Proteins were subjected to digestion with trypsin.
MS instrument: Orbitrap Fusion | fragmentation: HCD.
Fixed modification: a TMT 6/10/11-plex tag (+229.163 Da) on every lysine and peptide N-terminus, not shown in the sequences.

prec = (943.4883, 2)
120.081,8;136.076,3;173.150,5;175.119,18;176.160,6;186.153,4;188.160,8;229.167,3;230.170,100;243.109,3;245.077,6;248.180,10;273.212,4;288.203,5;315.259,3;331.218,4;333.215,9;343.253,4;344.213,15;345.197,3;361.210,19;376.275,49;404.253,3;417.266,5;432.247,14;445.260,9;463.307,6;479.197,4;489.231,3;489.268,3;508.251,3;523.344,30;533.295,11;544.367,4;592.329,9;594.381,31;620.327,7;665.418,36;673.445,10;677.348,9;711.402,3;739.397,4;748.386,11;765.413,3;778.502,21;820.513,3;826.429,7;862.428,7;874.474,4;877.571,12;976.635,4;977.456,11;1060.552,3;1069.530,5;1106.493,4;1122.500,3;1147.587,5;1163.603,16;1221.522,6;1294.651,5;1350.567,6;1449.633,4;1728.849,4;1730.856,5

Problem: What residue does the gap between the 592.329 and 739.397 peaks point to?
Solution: A residue mass of 147.068, that of phenylalanine (F), matches the observed gap of 147.068.

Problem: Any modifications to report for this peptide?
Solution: No, nothing to report.

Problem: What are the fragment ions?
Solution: 230.170 -> whole tag; 175.119 -> y1; 344.213 -> b1; 445.260 -> b2; 592.329 -> b3; 120.081 -> imm. F; 826.429 -> b5; 288.203 -> y2; 1147.587 -> y10; 417.266 -> a2; 1294.651 -> y11; 1069.530 -> b7; 739.397 -> b4; 874.474 -> y8; 711.402 -> a4; 1060.552 -> y9

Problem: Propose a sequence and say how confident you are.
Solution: NTFFSWGVNQTSLR
Match probability: 99%

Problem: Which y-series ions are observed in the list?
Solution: y1, y2, y8, y9, y10 and y11.

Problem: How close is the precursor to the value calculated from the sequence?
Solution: The computed m/z is 943.4915; the error is therefore -3.4 ppm.